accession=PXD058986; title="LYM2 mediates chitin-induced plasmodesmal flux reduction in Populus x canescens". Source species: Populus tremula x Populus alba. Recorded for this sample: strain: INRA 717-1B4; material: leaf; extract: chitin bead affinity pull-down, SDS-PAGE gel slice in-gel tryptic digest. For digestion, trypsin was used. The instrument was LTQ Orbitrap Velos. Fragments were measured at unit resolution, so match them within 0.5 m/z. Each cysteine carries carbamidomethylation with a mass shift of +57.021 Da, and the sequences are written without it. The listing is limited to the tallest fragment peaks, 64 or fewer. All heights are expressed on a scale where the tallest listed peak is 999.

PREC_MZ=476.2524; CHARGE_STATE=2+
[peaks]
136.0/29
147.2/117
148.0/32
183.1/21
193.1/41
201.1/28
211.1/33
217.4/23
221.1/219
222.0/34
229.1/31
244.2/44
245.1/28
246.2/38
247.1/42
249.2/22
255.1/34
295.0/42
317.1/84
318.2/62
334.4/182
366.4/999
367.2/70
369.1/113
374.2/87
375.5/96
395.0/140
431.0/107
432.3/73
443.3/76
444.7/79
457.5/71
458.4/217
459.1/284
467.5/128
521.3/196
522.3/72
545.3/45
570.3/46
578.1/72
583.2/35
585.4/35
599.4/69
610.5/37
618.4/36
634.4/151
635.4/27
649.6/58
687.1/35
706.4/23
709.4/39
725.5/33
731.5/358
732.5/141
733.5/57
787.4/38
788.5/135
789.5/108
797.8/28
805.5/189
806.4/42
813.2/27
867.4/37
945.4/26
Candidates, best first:
#1 YGPLM(ox)QVK (confident)
PTMs: oxidation on M5 | Theoretical neutral mass: 950.4895 Da | Intensity explained: 53% | Cleavages seen: 7 of 7 | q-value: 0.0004 | Neutral mass: 950.490 Da
Peaks accounted for:
147.2  y1
193.1  a2
221.1  b2
246.2  y2
366.4  y6++
374.2  y3
395.0  y7++
467.5  prec-H2O++
521.3  y4
522.3  y4 iso1
634.4  y5
635.4  y5 iso1
706.4  b6
731.5  y6
732.5  y6 iso1
787.4  b7-H2O
788.5  y7
805.5  b7
806.4  b7 iso1